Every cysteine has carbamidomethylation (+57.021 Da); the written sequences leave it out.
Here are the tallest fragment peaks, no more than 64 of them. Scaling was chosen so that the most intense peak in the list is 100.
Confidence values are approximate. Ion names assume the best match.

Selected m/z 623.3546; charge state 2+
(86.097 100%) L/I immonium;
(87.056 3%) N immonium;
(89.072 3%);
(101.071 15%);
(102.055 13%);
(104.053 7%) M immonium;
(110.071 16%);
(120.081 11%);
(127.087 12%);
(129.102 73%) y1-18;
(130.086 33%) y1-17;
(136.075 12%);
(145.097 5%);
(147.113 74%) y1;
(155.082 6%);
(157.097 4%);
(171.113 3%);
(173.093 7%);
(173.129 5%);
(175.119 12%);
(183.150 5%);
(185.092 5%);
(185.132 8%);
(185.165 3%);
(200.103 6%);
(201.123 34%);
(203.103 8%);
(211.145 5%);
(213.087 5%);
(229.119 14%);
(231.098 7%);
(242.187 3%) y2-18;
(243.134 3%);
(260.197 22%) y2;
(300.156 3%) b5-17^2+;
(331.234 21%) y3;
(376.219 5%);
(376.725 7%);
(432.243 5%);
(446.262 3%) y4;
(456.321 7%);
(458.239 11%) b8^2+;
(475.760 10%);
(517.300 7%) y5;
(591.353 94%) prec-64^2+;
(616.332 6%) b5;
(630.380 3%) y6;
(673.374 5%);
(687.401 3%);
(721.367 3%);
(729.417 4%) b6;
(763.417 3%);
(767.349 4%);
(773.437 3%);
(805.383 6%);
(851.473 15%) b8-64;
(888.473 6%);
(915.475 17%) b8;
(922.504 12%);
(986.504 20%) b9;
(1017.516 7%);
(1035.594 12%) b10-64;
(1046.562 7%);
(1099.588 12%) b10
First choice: VRM(+15.99)NVLADALK
Est. probability: 99%
Modified residues: oxidation on M3 | Elemental formula: C53H96N16O16S | Error: +2.9 ppm | Intensity explained: 63% | Bonds covered: 6 of 10 | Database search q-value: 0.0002 | Protein: Small ribosomal subunit protein uS8 (RPS15A, P62244) | Protein's organism: Homo sapiens | Residues the ladder does not order: V1-V5

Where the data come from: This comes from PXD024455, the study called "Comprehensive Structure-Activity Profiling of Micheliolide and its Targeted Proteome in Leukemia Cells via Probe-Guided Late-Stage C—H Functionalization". Organism(s): Homo sapiens. Digestion of the proteins employed trypsin. Peptides were fragmented with HCD and the spectra were recorded on Q Exactive Plus.